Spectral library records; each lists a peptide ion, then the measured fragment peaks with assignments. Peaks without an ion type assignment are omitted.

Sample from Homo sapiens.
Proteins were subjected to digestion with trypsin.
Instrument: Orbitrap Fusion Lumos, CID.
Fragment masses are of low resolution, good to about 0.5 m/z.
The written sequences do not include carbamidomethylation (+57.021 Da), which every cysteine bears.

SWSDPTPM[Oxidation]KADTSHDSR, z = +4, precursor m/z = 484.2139
```
MZ 246.08 ab 8 id a2
MZ 262.14 ab 4 id y2
MZ 274.04 ab 18 id b2
MZ 351.74 ab 2 id y6(2+)
MZ 458.17 ab 6 id b4-18
MZ 459.20 ab 2 id b4-18 iso1
MZ 475.96 ab 22 id b4
MZ 477.10 ab 3 id b4 iso1
MZ 548.46 ab 8 id y15-18(3+)
MZ 554.53 ab 100 id y15(3+)
MZ 630.93 ab 7 id y11(2+)
```
Conf.: 0.98

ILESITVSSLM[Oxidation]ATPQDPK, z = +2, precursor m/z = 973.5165
```
MZ 341.13 ab 10 id y3-18
MZ 359.21 ab 7 id y3
MZ 584.26 ab 100 id y5
MZ 585.31 ab 29 id y5 iso1
MZ 685.38 ab 37 id y6
MZ 686.31 ab 11 id y6 iso1
MZ 738.40 ab 17 id b7-18
MZ 756.33 ab 14 id y7 or b7
MZ 796.06 ab 7 id y15(2+)
MZ 903.38 ab 18 id y8
MZ 904.49 ab 12 id y8 iso1
MZ 912.40 ab 17 id b9-18
MZ 964.73 ab 23 id prec-18(2+)
MZ 1016.44 ab 9 id y9
MZ 1103.56 ab 12 id y10
MZ 1190.50 ab 39 id y11
MZ 1191.52 ab 30 id y11 iso1
MZ 1243.69 ab 13 id b12-18
MZ 1244.70 ab 7 id b12-18 iso1
MZ 1261.52 ab 22 id b12
MZ 1262.70 ab 8 id b12 iso1
MZ 1289.73 ab 8 id y12
MZ 1362.72 ab 29 id b13
MZ 1363.77 ab 16 id b13 iso1
MZ 1390.66 ab 15 id y13
MZ 1685.67 ab 7 id b16-17
MZ 1702.82 ab 23 id b16
MZ 1703.85 ab 19 id b16 iso1
```
Conf.: 0.99